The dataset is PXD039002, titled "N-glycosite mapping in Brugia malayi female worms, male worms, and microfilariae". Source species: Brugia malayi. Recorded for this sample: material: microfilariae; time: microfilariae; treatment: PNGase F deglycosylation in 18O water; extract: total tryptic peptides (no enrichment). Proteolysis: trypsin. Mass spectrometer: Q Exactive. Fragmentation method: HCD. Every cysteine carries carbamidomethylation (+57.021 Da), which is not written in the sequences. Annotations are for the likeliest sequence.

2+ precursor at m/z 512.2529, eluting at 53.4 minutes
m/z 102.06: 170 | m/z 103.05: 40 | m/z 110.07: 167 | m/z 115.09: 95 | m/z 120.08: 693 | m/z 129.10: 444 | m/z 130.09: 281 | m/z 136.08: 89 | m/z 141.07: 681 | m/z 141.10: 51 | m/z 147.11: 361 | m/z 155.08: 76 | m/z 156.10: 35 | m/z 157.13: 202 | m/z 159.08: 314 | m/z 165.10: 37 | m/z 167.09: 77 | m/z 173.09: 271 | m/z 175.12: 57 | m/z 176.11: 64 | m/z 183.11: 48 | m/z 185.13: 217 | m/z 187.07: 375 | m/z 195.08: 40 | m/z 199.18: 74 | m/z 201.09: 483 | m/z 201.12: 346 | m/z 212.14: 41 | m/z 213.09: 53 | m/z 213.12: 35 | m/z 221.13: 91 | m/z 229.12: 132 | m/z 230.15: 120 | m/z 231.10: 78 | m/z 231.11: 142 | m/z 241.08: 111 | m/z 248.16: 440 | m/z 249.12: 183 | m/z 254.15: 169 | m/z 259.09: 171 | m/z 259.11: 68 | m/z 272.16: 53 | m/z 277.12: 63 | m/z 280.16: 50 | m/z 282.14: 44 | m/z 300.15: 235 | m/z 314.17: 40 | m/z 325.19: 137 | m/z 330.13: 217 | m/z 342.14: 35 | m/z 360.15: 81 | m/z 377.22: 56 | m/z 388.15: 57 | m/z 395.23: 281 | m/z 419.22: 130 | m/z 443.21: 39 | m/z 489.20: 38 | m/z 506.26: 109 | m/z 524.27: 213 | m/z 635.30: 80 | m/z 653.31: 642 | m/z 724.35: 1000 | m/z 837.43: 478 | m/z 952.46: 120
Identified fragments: y1 +K 147.11 | y2 +T 248.16 | y3 +F 395.23 | y4 +E 524.27 | y5 +E 653.31 | y6 +A 724.35 | y7 +L 837.43 | y7++ 419.22 | y8 +D 952.46 | b2 +AD 187.07 | b3 +L 300.15 | y1-H2O 129.10 | y1-NH3 130.09 | y2-H2O 230.15 | y3-H2O 377.22 | y4-H2O 506.26 | y5-H2O 635.30 | b3-H2O 282.14 | a2 159.08 | a3 272.16 | int. LA-CO 157.13 | int. AE-CO 173.09 | int. LA 185.13 | int. AE 201.09 | int. DL-CO 201.12 | int. FT-CO 221.13 | int. DL 229.12 | int. EE-CO 231.10 | int. FT-H2O 231.11 | int. EE-H2O 241.08 | int. FT 249.12 | int. EE 259.09 | int. EF-H2O 259.11 | int. EF 277.12 | int. LAE 314.17 | int. AEE 330.13 | int. LAEE 443.21 | E immonium 102.06 | F immonium 120.08
Peptide call: ADLAEEFTK (very strong)
Molecular formula: C45H70N10O17
Calculated mass: 1022.4920 Da
Backbone bonds with an ion: 8 of 8
Residues the ladder does not order: none